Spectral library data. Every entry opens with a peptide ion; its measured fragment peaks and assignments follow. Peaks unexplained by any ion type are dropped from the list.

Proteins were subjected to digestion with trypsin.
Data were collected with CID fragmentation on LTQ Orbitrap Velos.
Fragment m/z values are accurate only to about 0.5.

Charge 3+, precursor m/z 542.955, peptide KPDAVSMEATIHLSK
347.24 12 y3
385.35 27 y7^2
465.58 15 b9^2 or b13^3
484.25 65 y4
485.34 16 y4 13C
511.47 37 b5
515.42 61 y9^2
580.40 12 b6-H2O or y5-NH3
597.38 39 y5
598.41 61 b6
599.47 18 b6 13C
641.12 27 b12^2
644.16 16 y12^2
697.67 50 b13^2
698.52 75 y6
699.59 28 y6 13C
729.40 25 b7
741.06 55 b14^2
750.05 100 y14^2
769.51 53 y7
770.44 24 y7 13C
858.49 29 b8
898.51 15 y8
1116.60 13 y10
Est. probability: 99%

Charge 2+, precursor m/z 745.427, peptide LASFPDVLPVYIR
254.11 4 b3-H2O
391.19 4 a4
401.19 8 b4-H2O
419.29 4 b4
451.27 3 y3
536.44 25 y9^2
610.03 17 y10^2
647.38 38 y5
648.46 8 y5 13C
702.43 5 a7
712.38 7 b7-H2O
713.43 2 b7-H2O 13C
760.55 23 y6
761.51 6 y6 13C
843.49 5 b8
859.58 6 y7
974.58 7 y8
975.61 3 y8 13C
1071.61 100 y9
1072.59 34 y9 13C
1305.83 4 y11
1306.92 2 y11 13C
Est. probability: 99%

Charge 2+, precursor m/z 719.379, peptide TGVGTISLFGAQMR
306.14 3 y2
398.25 10 b5-H2O
399.24 3 b5-H2O 13C
434.21 12 y3
501.36 3 a6
505.27 16 y4
511.26 37 b6-H2O
512.32 5 b6-H2O 13C
529.28 8 b6
545.21 3 y5-NH3
562.24 64 y5
563.27 11 y5 13C
598.38 7 b7-H2O
631.51 9 y12-H2O^2
729.32 3 b8
822.42 25 y7
823.43 8 y7 13C
876.57 4 b9
909.44 100 y8
910.51 36 y8 13C
986.55 7 b11-H2O
1022.52 24 y9
1023.52 9 y9 13C
1123.64 5 y10
1162.57 5 y11-H2O
1180.66 17 y11
1181.60 7 y11 13C
1263.69 5 b13
1264.60 3 b13 13C
Est. probability: 99%

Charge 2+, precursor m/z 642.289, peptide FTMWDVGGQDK
221.13 11 a2
231.06 13 b2-H2O
249.08 12 b2
362.23 19 b3-H2O
447.31 54 y4
504.21 86 y5
505.27 17 y5 13C
518.39 49 y9^2
538.25 15 a4
603.37 45 y6
604.34 15 y6 13C
718.35 80 y7
719.37 23 y7 13C
904.45 100 y8
905.47 34 y8 13C
1035.50 87 y9
1036.48 35 y9 13C
1137.59 8 b10
Est. probability: 99%

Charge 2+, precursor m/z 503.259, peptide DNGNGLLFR
175.16 14 y1
212.14 6 b2-H2O
230.16 16 b2
269.10 13 b3-H2O
287.15 7 b3
322.23 67 y2
373.21 3 a4
384.19 7 b4-NH3
401.25 13 b4
435.33 100 y3
436.38 12 y3 13C
441.25 8 b5-NH3
458.29 3 b5
548.42 24 y4
549.52 3 y4 13C
553.38 6 b6-H2O
554.26 20 b6-NH3
555.28 5 b6-NH3 13C
571.26 6 b6
605.46 48 y5
606.55 9 y5 13C
667.42 20 b7-NH3
668.45 5 b7-NH3 13C
684.41 12 b7
685.44 4 b7 13C
719.52 30 y6
720.45 8 y6 13C
776.48 47 y7
777.50 18 y7 13C
813.34 4 b8-H2O
814.47 9 b8-NH3
815.42 3 b8-NH3 13C
831.48 4 b8
Est. probability: 99%

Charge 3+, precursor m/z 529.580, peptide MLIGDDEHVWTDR
217.08 7 a2
245.08 6 b2
358.17 2 b3
577.33 2 y4
586.82 3 y9^2
615.42 36 y10^2
671.94 100 y11^2
676.38 1 y5
728.54 14 y12^2
911.46 1 b8
Est. probability: 99%